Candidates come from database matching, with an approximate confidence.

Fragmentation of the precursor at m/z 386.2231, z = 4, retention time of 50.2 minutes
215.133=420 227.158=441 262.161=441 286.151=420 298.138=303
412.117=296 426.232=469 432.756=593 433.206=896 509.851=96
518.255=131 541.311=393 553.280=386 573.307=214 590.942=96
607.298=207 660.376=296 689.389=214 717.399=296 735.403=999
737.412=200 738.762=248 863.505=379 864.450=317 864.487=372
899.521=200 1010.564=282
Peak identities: {"298.138": "int. PEA", "426.232": "int. KPEA", "689.389": "b12-H2O^2", "717.399": "y6-H2O", "735.403": "y6", "863.505": "y7", "1010.564": "y8"}
Putative peptide: VATLFFKPEAYKK, 0.90
Modified residues: none; Theoretical neutral mass: 1540.8654 Da; Precursor error: -1.3 ppm; Intensity explained: 31%; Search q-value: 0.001; Source protein: Hypoxanthine phosphoribosyltransferase (BKM63_03460, A0A1J7CBZ7); Position in protein: 126-138; Species: Flavobacterium johnsoniae

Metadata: Sample organism: Flavobacterium johnsoniae. The study asks what the TamA-like lipoprotein TamL does in the Bacteroidota Flavobacterium johnsoniae, using an IPTG-controlled TamL depletion strain. Cells were grown with IPTG (TamL expressed) or without it (TamL depleted), and outer membrane fractions and outer membrane vesicles were compared by label-free proteomics, with lipidomics and pull-downs as further analyses. The sample: medium: CYE medium. Proteolytic enzyme: trypsin. MS/MS acquired on timsTOF Pro.